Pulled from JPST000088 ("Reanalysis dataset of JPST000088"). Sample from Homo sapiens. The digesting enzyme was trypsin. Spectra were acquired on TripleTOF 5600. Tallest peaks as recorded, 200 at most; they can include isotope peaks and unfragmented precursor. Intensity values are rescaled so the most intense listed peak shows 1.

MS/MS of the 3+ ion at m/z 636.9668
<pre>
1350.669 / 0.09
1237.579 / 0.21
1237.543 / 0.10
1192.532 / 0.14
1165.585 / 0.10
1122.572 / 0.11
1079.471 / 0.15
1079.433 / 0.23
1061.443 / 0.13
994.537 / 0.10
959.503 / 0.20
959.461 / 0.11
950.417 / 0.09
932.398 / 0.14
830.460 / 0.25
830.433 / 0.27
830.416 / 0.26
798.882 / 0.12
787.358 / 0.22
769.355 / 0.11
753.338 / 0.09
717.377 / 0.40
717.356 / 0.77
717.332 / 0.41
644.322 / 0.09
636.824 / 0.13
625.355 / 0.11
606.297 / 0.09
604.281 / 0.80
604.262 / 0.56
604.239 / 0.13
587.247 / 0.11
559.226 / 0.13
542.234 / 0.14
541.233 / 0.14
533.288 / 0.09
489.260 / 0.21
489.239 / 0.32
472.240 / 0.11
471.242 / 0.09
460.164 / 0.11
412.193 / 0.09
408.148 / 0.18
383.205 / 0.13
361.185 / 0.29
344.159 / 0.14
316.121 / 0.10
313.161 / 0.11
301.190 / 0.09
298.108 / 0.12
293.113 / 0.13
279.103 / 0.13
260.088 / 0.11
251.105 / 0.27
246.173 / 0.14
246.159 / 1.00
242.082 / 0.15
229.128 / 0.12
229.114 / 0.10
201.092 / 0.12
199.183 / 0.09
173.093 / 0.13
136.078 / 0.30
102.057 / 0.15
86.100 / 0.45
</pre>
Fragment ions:
imm. E: 102.06
imm. Y: 136.08
a2: 173.09
b2: 201.09
y2-NH3: 229.13
y2: 246.16
internal DGS: 260.09
internal YE: 293.11
b3-H2O: 298.11
b3: 316.12
y3-NH3: 344.16
y3: 361.19
b5: 460.16
y8-H2O++: 471.24
y4: 489.24
b6-H2O: 541.23
b6: 559.23
y5-NH3: 587.25
y5: 604.26
y6: 717.36
b8-H2O: 769.36
b8: 787.36
y7: 830.43
b9-H2O: 932.40
b9: 950.42
y8: 959.46
b10-H2O: 1061.44
b10: 1079.47
b11: 1192.53
y10: 1237.58
y11: 1350.67
Top hit: AEDGSVIDYELIDQDAR
Reliability: 0.99
Other contenders: none in contention
Modifications: none; Formula: C80H125N21O33; Precursor mass error: +1.9 ppm; Share of listed intensity explained: 51%; Bond coverage: 13 of 16; Species: Homo sapiens; Measured neutral mass: 1907.879 Da; Stretches of unproven order: A1-E2, G4-S5, A16-R17